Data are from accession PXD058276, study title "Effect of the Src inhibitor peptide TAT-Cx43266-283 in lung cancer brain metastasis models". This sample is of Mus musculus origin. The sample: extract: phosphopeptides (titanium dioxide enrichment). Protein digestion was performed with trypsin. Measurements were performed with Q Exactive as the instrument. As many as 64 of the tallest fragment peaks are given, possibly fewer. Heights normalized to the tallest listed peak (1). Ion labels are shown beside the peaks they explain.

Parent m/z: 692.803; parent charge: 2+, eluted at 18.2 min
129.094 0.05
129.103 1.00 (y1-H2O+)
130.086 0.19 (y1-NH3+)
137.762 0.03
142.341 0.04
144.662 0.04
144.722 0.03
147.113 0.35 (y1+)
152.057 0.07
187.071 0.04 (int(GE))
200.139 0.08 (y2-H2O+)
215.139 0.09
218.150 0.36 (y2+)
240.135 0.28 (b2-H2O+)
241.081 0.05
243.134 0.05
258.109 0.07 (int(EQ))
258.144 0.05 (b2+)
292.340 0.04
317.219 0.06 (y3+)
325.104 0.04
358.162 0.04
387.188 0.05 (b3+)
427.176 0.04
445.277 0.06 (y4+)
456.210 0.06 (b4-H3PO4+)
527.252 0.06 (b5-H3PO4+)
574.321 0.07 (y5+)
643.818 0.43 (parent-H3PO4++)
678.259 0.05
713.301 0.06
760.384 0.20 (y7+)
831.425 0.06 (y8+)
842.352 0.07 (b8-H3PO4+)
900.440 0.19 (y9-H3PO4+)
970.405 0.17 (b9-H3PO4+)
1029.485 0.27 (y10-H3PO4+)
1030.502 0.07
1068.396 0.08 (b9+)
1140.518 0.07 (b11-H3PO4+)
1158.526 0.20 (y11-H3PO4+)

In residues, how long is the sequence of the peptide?
Its length is 12 residues.

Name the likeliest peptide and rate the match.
{"KEES[Phospho]AGEEQVAK": 0.99}

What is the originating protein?
Neurofilament light polypeptide (Nefl, P08551), residues 529 to 540.